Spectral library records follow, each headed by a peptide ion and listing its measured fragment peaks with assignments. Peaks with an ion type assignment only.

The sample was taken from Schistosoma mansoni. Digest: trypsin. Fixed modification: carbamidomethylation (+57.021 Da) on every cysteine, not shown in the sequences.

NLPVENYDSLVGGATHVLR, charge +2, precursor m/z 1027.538
(169.1339, 26) [int PV-28]
(175.1192, 7) [y1]
(197.1285, 21) [int PV]
(200.1392, 24) [a2]
(228.1345, 5) [b2]
(288.2028, 11) [y2]
(325.1876, 13) [b3]
(326.1706, 26) [int PVE]
(440.2145, 7) [int PVEN]
(718.3071, 12) [int PVENYD]
(753.4395, 12) [y7]
(810.4575, 100) [y8]
(909.5275, 45) [y9]
(1022.6096, 27) [y10]
(1109.6482, 41) [y11]
(1224.6763, 64) [y12]
(1387.7346, 32) [y13]
(1501.7760, 28) [y14]
(1630.8064, 47) [y15]
Confidence in the match: firm, 99%

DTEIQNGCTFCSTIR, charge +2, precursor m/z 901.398
(175.1192, 13) [y1]
(189.0871, 7) [a2]
(197.1285, 6) [int TI-18]
(199.0712, 28) [b2-18]
(215.1390, 3) [int TI]
(217.0818, 10) [b2]
(225.1238, 3) [int EI-18]
(231.0979, 2) [int TE]
(242.1502, 5) [int IQ]
(243.1090, 2) [int QN]
(243.1339, 2) [int EI]
(288.2036, 3) [y2]
(328.1138, 48) [b3-18]
(346.1245, 34) [b3]
(389.2514, 3) [y3]
(441.1962, 1) [b4-18]
(459.2092, 7) [b4]
(476.2829, 10) [y4]
(636.3138, 17) [y5]
(663.2896, 1) [y11-18^2]
(684.2804, 1) [b6-17]
(783.3807, 24) [y6]
(884.4291, 29) [y7]
(1044.4597, 20) [y8]
(1101.4807, 67) [y9]
(1197.5078, 2) [y10-18]
(1198.5066, 8) [y10-17]
(1215.5251, 100) [y10]
(1325.5737, 5) [y11-18]
(1326.5564, 35) [y11-17]
(1343.5806, 68) [y11]
(1439.6355, 2) [y12-17]
(1456.6661, 5) [y12]
Confidence in the match: firm, 99%